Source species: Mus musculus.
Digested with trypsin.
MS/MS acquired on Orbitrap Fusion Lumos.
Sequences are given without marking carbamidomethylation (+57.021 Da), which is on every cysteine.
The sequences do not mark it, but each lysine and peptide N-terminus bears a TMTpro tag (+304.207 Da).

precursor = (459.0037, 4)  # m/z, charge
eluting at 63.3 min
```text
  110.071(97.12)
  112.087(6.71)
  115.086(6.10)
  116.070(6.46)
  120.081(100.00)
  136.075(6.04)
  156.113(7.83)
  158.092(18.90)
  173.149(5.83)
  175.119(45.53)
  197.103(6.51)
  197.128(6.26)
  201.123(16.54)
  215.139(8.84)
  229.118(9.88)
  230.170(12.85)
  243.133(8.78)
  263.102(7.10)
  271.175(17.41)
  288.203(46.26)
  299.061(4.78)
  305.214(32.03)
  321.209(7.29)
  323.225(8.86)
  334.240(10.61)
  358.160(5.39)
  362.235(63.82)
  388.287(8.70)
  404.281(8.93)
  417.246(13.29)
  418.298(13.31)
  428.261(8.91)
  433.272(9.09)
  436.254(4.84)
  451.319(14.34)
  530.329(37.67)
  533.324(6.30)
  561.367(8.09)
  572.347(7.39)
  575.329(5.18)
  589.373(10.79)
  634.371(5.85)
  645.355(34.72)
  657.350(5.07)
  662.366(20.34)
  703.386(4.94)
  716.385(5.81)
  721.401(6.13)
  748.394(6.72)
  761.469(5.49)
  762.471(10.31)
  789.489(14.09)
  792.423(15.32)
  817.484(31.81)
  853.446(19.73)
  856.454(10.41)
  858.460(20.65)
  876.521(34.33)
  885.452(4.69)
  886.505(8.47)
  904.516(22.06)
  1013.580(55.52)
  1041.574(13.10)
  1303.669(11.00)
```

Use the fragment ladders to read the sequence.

The neutral mass of the precursor (m/z 459.0037, 4+) is 1831.986 Da.

y-ion ladder, read starting at the C-terminus, from H2O plus a proton (19.018):
y1 175.119: +156.101 = R
y2 288.203: +113.084 = L/I
y3 417.246: +129.043 = E
y4 530.329: +113.083 = L/I
y5 645.355: +115.026 = D
y6 792.423: +147.068 = F
Remaining mass between the last y ion and MH+: 1040.57 = a gap, not read here

From a start of one proton (1.007), the b ions read from the N-terminal end:
b1 433.272: +432.265 = Q with the terminal +304.21
b2 589.373: +156.101 = R
b4 817.484: +228.111 = maybe D + L/I, or E + V, or M + P; order not shown
b5 904.516: +87.032 = S
b6 1041.574: +137.058 = H
b8 1303.669: +262.095 = maybe D + F, or M + M; order not shown

The steps fix QR(228.111 Da)SHFDLELR, where a mass stands for residues that they leave open. Each L may be isoleucine.

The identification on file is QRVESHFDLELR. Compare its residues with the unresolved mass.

- VE: calculated 228.111, observed 228.111
Its calculated mass is 1831.987 Da, and the precursor gives 1831.986.

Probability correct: 0.99
Fragment annotation:
y1	175.119
y2	288.203
y3	417.246
y4	530.329
y5	645.355
y6	792.423
b1	433.272
b2	589.373
b4	817.484
b5	904.516
b6	1041.574
b8	1303.669
y1-NH3	158.092
y2-NH3	271.175
b2-NH3	572.347
b5-H2O	886.505
a4	789.489
a5	876.521
a6	1013.580
VE-CO internal	201.123
LE-CO internal	215.139
VE internal	229.118
LE internal	243.133
FD internal	263.102
DLE internal	358.160
imm(H)	110.071
imm(R-NH3)	112.087
imm(F)	120.081
tag ion	305.214